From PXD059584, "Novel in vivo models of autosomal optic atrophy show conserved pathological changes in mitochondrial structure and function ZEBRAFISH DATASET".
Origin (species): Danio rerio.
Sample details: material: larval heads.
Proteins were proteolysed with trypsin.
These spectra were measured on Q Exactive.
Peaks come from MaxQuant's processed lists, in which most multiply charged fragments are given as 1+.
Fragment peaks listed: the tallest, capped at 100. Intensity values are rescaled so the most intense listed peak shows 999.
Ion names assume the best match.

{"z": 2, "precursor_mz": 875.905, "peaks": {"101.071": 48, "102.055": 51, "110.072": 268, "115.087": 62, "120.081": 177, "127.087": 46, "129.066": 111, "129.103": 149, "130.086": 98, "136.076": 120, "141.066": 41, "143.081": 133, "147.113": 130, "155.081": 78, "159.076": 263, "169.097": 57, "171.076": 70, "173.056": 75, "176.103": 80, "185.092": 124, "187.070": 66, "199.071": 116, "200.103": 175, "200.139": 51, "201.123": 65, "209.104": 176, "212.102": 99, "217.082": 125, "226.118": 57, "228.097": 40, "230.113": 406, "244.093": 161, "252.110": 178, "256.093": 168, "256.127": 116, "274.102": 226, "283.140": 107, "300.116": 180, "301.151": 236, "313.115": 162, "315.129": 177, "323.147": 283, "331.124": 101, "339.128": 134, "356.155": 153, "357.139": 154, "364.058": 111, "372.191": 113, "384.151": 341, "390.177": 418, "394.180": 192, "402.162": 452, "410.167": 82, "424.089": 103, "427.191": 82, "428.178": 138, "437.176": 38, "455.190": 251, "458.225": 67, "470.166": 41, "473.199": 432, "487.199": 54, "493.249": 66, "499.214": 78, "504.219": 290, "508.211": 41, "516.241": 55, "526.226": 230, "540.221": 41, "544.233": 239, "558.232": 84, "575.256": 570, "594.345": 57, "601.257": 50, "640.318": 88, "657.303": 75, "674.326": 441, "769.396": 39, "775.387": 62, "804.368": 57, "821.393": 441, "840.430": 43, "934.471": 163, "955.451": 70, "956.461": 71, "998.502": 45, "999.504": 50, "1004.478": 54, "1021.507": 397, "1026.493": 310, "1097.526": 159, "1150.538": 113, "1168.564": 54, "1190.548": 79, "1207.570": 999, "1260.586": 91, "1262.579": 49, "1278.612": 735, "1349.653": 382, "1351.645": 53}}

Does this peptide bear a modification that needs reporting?
The answer is no.

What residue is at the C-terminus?
Y, tyrosine.

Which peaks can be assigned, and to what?
y3 +HAY = 390.177, y4 +N = 504.219, y5 +A = 575.256, y6 +V = 674.326, y7 +F = 821.393, y8 +L = 934.471, y9 +S = 1021.507, y10 +E = 1150.538, y11 +G = 1207.570, y12 +A = 1278.612, y13 +A = 1349.653, b2 +GD = 173.056, b3 +T = 274.102, b4 +G = 331.124, b5 +A = 402.162, b6 +A = 473.199, b7 +A = 544.233, b8 +G = 601.257, y4-NH3 = 487.199, y5-NH3 = 558.232, y6-NH3 = 657.303, y7-NH3 = 804.368, y9-NH3 = 1004.478, y11-NH3 = 1190.548, y12-H2O = 1260.586, b3-H2O = 256.093, b4-H2O = 313.115, b5-H2O = 384.151, b6-H2O = 455.190, b7-H2O = 526.226, a7 = 516.241, GA-CO internal = 101.071, AA-CO internal = 115.087, GA internal = 129.066, TG-H2O internal = 141.066, AA internal = 143.081, TG internal = 159.076, GE internal = 187.070, DT-H2O internal = 199.071, GAA internal = 200.103, SL internal = 201.123, HA internal = 209.104, TGA-H2O internal = 212.102, DT internal = 217.082, TGA internal = 230.113, NH internal = 252.110, TGAA internal = 301.151, ANH internal = 323.147, ANHA internal = 394.180, immonium E = 102.055, immonium H = 110.072, immonium F = 120.081, immonium Y = 136.076

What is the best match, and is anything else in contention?
#1 GDTGAAAGESLFVANHAY	99%

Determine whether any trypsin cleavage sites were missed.
None were missed.

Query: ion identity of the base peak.
The peak at m/z 1207.570 is y11: the last 11 residues (GESLFVANHAY), charge 1+.

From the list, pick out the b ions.
b2, b3, b4, b5, b6, b7 and b8.

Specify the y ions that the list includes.
y3, y4, y5, y6, y7, y8, y9, y10, y11, y12 and y13.